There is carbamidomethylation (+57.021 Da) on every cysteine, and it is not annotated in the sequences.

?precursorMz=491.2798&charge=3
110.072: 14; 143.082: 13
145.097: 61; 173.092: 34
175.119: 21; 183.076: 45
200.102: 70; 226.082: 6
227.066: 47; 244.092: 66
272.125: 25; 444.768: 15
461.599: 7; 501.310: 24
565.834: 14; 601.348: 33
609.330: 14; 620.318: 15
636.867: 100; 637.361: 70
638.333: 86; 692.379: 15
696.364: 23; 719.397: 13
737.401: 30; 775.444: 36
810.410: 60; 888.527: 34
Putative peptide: AQAAEIIEQSKKR
How sure: 0.99
Modified residues: none
Chemical formula: C62H110N20O21
Theoretical neutral mass: 1470.8154 Da
Precursor mass error: +1.4 ppm
Matched intensity: 45%
Protein match: ATP synthase subunit b (atpF, Q88BX0)
Position in protein: 70-82
Species: Pseudomonas putida
Peak assignments:
- 636.867: y11^2
- 200.102: b2
- 183.076: b2-17
- 775.444: y6
- 888.527: y7
- 601.348: y10^2
- 272.125: internal AAE
- 501.310: y8^2
- 175.119: y1
- 444.768: y7^2
- 692.379: y12-17^2
- 565.834: y9^2
- 143.082: internal AA

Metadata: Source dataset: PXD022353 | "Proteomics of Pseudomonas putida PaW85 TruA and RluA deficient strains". Sample origin: Pseudomonas putida KT2440. Sample conditions: strain: PaW85 (KT2440 isogenic); material: whole cells; genotype: truA deletion; medium: M9 glucose + casamino acids; time: mid-log phase. The protease used was trypsin. The instrument was LTQ Orbitrap XL.